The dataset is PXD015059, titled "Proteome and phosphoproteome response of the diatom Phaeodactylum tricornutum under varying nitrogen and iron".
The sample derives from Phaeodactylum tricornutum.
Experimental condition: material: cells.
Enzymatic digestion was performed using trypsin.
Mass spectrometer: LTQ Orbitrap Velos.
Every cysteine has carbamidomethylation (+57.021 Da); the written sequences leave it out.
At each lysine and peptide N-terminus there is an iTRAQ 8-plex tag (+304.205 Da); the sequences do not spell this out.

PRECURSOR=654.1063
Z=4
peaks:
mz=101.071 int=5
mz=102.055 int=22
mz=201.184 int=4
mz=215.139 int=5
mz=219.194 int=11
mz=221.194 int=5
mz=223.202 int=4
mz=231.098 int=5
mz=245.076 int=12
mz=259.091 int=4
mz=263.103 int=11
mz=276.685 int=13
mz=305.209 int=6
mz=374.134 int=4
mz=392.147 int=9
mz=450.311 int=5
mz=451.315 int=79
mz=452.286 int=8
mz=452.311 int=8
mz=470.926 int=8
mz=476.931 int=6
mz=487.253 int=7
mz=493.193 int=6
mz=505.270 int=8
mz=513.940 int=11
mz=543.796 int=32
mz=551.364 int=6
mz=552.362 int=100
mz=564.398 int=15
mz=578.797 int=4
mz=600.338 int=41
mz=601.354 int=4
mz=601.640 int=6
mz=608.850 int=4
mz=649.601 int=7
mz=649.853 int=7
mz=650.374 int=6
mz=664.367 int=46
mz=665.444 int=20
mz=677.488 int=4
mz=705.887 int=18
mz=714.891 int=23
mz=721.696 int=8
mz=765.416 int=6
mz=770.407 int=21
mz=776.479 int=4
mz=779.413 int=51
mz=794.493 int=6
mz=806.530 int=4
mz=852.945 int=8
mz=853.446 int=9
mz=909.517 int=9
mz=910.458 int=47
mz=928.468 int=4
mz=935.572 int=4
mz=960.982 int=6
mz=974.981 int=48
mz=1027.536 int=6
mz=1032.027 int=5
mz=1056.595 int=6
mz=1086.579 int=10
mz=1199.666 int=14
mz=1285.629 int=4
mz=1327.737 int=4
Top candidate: ARDYYLIQTEFDELTK, firm
Formula: C105[13C]14H185N27[15N]2O36
Theoretical neutral mass: 2612.3947 Da
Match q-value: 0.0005
Protein match: Eukaryotic translation initiation factor 3 subunit C N-terminal domain-containing protein (PTTT1_LOCUS42128, A0A8J9X8D6)
Organism: Phaeodactylum tricornutum
Neutral mass: 2612.396 Da
Residues the ladder does not order: A1-Y5
Annotation:
ion	m/z
immonium Q	101.071
immonium E	102.055
internal LT	215.139
internal TE	231.098
internal DE	245.076
internal FD	263.103
y2++	276.685
intact tag	305.209
internal EFD-H2O	374.134
internal EFD	392.147
y1	451.315
b5++	487.253
internal TEFD	493.193
b6++	543.796
y2	552.362
b7++	600.338
parent-H2O++++	649.601
parent-NH3++++	649.853
b8++	664.367
y3	665.444
b9-H2O++	705.887
b9++	714.891
b10-H2O++	770.407
y4-H2O	776.479
b10++	779.413
y4	794.493
b11++	852.945
b11++ iso1	853.446
y5	909.517
b12++	910.458
b13++	974.981
y6	1056.595
b6	1086.579
b7	1199.666
b8	1327.737